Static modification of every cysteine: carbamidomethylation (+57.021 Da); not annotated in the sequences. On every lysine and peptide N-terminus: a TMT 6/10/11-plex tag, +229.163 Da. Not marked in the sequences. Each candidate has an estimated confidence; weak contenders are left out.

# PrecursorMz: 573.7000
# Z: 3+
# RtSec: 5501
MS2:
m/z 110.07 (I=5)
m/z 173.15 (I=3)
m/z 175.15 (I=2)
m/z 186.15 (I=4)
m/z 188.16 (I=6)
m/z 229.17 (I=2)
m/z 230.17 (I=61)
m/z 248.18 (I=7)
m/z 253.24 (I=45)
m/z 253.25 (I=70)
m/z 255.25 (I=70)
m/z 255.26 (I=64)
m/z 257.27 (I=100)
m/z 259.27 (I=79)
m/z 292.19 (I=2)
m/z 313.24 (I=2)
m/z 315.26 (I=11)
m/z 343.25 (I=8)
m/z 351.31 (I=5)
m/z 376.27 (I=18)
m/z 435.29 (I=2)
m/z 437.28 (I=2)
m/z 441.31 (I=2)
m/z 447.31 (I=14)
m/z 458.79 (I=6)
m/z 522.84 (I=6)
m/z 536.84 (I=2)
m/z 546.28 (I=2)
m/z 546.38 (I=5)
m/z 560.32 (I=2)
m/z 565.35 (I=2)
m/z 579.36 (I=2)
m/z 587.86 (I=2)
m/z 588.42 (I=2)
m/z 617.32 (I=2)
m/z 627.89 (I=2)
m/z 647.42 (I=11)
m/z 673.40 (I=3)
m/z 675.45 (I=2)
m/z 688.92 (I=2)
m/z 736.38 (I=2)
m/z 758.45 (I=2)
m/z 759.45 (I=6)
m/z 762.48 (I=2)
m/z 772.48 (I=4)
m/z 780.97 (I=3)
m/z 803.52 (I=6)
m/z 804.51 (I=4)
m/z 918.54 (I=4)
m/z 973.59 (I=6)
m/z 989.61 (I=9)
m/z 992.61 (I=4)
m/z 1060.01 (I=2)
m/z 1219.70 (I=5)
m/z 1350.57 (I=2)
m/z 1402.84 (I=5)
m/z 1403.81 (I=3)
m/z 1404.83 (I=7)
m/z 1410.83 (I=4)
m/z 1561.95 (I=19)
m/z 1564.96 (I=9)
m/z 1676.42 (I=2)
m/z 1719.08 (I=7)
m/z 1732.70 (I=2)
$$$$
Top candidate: ITKDGVTVAK
Est. probability: 0.90
Runners-up: none in contention
Formula: C69[13C]12H142N15[15N]3O21
Precursor error: -7.5 ppm
Matched intensity: 22%
Bond coverage: 8 of 9
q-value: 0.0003
Protein match: Chaperonin GroEL (MGAL_10B065034, A0A8B6GSX9)
Location: 71-80
Organism: Mytilus galloprovincialis
Neutral mass: 1718.078 Da
Order not shown by the fragments: T2-K3
Fragment ions: 376.27: y1 +K | 447.31: y2 +A | 546.38: y3 +V | 647.42: y4 +T | 803.52: y6 +GV | 918.54: y7 +D | 688.92: y9++ +TK | 343.25: b1 +I | 458.79: b4++ +TKD | 973.59: b5 +G | 536.84: b6++ +V | 627.89: b8-H2O++ | 315.26: a1 | 1719.08: precursor | 230.17: whole tag

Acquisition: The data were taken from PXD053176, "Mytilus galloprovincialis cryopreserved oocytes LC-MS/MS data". organism=Mytilus galloprovincialis. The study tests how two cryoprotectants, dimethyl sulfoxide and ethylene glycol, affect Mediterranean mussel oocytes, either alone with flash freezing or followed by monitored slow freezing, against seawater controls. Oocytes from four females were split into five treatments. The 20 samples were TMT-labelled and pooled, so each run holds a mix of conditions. Experimental condition: material: oocytes; multiplexed conditions: seawater control, DMSO 1.5 M, ethylene glycol 1.5 M, each cryoprotectant with flash freezing or monitored slow freezing; fraction: 7. The proteins underwent trypsin digestion. Mass spectrometer: LTQ Orbitrap Elite.